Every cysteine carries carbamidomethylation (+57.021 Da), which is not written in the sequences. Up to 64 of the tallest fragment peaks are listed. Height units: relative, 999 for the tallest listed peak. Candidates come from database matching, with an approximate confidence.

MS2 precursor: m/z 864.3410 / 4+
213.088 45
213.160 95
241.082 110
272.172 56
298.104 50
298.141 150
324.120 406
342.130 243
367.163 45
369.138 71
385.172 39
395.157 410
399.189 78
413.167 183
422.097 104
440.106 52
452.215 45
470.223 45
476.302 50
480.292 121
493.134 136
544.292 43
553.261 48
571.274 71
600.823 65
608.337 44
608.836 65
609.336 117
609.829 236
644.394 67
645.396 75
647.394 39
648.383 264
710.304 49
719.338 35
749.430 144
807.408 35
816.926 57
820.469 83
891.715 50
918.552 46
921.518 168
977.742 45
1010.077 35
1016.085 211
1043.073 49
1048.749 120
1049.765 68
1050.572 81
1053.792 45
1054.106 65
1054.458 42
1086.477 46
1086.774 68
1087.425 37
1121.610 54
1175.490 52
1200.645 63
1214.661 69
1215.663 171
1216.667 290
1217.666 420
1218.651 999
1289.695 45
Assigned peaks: none
Putative peptide: not identified
Observed mass: 3453.335 Da

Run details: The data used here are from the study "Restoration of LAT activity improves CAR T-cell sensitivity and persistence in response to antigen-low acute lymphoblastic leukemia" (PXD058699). Material from Homo sapiens was analysed. Conditions of this sample: strain: Jurkat (CD22BBz CAR clone) co-incubated with NALM6; material: cells; time: 15 min co-incubation; extract: phosphopeptides (TiO2 and Fe-NTA enrichment); fraction: high pH fraction 6. The digest was prepared with trypsin. Acquired on Q Exactive HF-X with HCD.